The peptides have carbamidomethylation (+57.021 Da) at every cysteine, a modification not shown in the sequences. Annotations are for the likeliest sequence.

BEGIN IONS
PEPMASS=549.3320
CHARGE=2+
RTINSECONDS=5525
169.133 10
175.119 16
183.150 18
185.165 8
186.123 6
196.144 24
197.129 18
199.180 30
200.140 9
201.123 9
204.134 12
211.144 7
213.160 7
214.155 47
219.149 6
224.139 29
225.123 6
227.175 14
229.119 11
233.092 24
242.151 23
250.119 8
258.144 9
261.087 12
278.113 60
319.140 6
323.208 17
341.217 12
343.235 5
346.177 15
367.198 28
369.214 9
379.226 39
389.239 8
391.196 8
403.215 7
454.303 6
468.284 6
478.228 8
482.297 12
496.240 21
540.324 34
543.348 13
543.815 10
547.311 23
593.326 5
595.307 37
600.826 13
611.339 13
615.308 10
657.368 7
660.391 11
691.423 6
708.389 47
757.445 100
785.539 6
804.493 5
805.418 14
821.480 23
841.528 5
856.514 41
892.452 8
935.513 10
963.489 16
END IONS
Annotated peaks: 214.155 [a2] | 224.139 [b2-H2O] | 225.123 [b2-NH3] | 242.151 [b2] | 258.144 [y2-H2O] | 323.208 [b3-H2O] | 341.217 [b3] | 369.214 [internal PISA] | 379.226 [y7^2+] | 389.239 [y3] | 482.297 [internal PISAL] | 540.324 [precursor-H2O^2+] | 547.311 [y5] | 611.339 [internal PISALE] | 660.391 [y6] | 757.445 [y7] | 804.493 [b8-H2O] | 856.514 [y8]
Leading candidate: QIVPISALEK (confidence 99%)
Modified residues: none
Elemental formula: C50H88N12O15
Monoisotopic mass: 1096.6492 Da
Share of listed intensity explained: 40%
Bond coverage: 5 of 9
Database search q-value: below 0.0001
From protein: NADH dehydrogenase I chain G (nuoG, O66748)
Protein positions: 126-135
Protein's organism: Aquifex aeolicus
Observed mass: 1096.649 Da
Residues whose order the peaks leave open: Q1-I2, S6-A7, L8-K10
Apparently also in the isolation window: YNILVEYGK/2 at m/z 549.80, with 204.134 [y2] | 278.113 [b2] | 367.198 [y3] | 391.196 [b3] | 496.240 [y4] | 595.307 [y5] | 708.389 [y6] | 821.480 [y7] | 935.513 [y8]

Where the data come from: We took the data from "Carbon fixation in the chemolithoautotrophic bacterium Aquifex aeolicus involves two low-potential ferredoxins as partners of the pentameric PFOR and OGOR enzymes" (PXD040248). Sample from Aquifex aeolicus. Conditions of this sample: strain: VF5; material: cells; medium: SME mineral medium with thiosulfate under H2/CO2; time: late exponential phase; extract: total protein extract (5% SDS), S-Trap digestion. Digestion: trypsin. Fragmentation: HCD; instrument: Q Exactive.